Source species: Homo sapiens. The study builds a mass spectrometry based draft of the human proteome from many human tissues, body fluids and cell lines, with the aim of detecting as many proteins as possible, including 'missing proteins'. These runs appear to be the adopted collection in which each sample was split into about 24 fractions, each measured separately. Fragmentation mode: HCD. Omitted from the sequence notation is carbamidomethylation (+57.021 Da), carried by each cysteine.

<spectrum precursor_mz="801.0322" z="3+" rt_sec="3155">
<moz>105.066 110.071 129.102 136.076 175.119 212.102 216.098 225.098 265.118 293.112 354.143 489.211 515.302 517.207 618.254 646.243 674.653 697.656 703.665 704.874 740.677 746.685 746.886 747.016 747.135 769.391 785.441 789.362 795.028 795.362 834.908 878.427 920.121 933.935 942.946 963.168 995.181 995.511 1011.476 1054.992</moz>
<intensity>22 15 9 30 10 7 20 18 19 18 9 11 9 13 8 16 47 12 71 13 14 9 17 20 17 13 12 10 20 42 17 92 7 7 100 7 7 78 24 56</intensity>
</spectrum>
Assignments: 175.119 = y1 +R | 515.302 = y8^2 | 704.874 = y11^2 +SYE | 769.391 = y12^2 +E | 834.908 = y13^2 +M | 878.427 = y14^2 +S | 942.946 = y15^2 +E | 1011.476 = y16^2 +H | 674.653 = y16^3 | 1054.992 = y17^2 +S | 703.665 = y17^3 | 293.112 = b2 +YE | 517.207 = b4 +SH | 646.243 = b5 +E | 785.441 = y6-NH3 | 933.935 = y15-H2O^2 | 265.118 = a2 | 489.211 = a4 | 618.254 = a5 | 795.028 = precursor-H2O^3 | 795.362 = precursor-NH3^3 | 212.102 = int(NP) | 225.098 = int(SH) | 354.143 = int(ESH) | 110.071 = imm H | 136.076 = imm Y
ID: YESHESMESYELNPFINRR
Confidence: 99%
Could also be: none close
PTMs: none | Molecular formula: C104H153N29O35S | Explained intensity: 74% | Bond coverage: 9 of 18 | Taxon: Homo sapiens